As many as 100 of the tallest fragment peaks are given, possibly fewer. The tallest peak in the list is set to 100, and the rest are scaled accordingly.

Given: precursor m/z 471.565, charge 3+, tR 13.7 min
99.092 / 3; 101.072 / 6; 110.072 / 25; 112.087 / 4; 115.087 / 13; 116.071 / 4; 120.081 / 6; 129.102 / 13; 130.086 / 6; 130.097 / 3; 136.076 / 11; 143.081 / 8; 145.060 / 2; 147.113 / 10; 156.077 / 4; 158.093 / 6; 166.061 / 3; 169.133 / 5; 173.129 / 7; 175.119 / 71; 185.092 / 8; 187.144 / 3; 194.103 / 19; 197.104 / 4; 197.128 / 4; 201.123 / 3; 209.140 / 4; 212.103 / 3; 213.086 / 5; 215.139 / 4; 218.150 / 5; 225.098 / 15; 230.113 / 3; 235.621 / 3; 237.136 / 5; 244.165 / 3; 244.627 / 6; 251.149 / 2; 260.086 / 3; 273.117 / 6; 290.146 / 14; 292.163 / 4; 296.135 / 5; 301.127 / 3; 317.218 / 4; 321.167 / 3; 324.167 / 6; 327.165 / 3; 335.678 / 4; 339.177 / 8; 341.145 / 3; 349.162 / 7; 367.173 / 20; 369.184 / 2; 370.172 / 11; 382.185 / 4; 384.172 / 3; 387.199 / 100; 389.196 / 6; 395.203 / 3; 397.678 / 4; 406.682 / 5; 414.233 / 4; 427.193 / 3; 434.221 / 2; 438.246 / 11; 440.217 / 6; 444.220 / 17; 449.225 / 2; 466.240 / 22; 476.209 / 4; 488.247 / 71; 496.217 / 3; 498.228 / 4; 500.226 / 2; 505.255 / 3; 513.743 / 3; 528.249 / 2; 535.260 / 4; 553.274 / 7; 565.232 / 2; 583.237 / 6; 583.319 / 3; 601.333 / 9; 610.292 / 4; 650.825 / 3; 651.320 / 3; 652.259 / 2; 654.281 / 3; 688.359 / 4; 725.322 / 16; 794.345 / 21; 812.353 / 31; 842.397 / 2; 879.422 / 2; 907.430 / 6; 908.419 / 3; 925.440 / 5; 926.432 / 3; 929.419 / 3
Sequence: AASHVSGDSLTPDR
Reliability: 99%
Close rivals: n/a
Modifications: none
Bonds covered: 12 of 13
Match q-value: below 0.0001
Observed mass: 1411.673 Da
Ion assignments: 110.072 immonium H, 112.087 immonium R-NH3, 115.087 a2, 143.081 b2, 145.060 internal-SG, 158.093 y1-NH3, 173.129 internal-SL-CO, 175.119 y1, 185.092 internal-PD-CO, 187.144 internal-LT-CO, 194.103 y3++, 197.104 internal-SH-CO, 197.128 internal-LT-H2O, 201.123 internal-SL, 209.140 internal-HV-CO, 212.103 b3-H2O, 213.086 internal-PD, 215.139 internal-LT, 225.098 internal-SH, 230.113 b3, 235.621 y4-H2O++, 237.136 internal-HV, 244.627 y4++, 260.086 internal-SGD, 273.117 y2-NH3, 290.146 y2, 292.163 y5-H2O++, 296.135 internal-ASH, 324.167 internal-SHV, 335.678 y6-H2O++, 339.177 a4, 349.162 b4-H2O, 367.173 b4, 370.172 y3-NH3, 387.199 y3, 395.203 internal-ASHV, 397.678 b9-H2O++, 406.682 b9++, 438.246 a5, 466.240 b5, 488.247 y4, 513.743 b11++, 535.260 b6-H2O, 553.274 b6, 583.319 y5-H2O, 601.333 y5, 610.292 b7, 688.359 y6, 725.322 b8, 794.345 b9-H2O, 812.353 b9, 842.397 y8-H2O, 907.430 b10-H2O, 925.440 b10

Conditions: Proteolysis: trypsin. Fragmentation mode: HCD.